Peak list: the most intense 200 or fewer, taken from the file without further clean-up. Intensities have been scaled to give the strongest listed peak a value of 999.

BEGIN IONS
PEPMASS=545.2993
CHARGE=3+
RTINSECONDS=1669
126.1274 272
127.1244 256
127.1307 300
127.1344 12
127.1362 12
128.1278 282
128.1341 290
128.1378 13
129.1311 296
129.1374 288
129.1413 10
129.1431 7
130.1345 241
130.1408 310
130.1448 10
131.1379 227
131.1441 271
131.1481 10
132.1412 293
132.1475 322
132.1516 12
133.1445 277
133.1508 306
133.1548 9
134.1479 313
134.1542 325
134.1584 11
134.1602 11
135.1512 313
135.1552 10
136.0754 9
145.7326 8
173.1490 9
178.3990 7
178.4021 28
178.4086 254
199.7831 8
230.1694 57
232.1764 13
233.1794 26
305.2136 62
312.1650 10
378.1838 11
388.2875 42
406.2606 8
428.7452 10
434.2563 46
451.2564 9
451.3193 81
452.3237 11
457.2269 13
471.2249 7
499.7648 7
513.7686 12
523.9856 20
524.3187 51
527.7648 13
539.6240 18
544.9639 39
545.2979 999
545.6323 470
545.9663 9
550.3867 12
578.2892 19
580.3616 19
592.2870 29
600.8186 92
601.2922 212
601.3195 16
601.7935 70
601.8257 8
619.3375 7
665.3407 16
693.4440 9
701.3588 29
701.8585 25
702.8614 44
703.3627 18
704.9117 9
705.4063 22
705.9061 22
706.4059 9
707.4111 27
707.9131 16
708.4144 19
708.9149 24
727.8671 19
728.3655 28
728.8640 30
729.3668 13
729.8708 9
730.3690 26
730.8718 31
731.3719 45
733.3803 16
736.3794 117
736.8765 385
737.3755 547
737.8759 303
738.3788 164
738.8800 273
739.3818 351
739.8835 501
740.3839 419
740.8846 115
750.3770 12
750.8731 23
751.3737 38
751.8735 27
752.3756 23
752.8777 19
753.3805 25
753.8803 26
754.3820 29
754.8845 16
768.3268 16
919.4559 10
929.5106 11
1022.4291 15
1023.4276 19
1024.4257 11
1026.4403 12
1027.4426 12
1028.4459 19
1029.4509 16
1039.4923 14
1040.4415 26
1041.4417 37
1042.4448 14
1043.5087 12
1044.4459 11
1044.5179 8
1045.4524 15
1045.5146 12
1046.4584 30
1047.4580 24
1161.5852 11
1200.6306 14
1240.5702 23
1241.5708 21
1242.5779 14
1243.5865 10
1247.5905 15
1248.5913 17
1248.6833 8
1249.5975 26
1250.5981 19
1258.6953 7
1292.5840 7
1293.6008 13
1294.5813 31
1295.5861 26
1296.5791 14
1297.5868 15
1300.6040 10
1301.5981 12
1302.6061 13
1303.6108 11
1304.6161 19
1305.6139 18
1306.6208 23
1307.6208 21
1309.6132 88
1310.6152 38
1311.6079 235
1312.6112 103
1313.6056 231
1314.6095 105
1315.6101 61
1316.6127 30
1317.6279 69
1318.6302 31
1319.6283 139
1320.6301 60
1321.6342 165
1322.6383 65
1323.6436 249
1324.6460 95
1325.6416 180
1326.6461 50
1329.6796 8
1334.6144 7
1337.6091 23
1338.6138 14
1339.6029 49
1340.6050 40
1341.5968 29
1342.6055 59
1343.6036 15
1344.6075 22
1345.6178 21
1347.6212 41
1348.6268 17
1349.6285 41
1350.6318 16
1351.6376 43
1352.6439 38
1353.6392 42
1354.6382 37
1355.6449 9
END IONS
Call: unknown

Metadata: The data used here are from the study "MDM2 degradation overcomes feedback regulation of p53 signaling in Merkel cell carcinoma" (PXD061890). Sample species: Homo sapiens. Protease: trypsin. Recorded with HCD fragmentation (instrument: Orbitrap Fusion Lumos).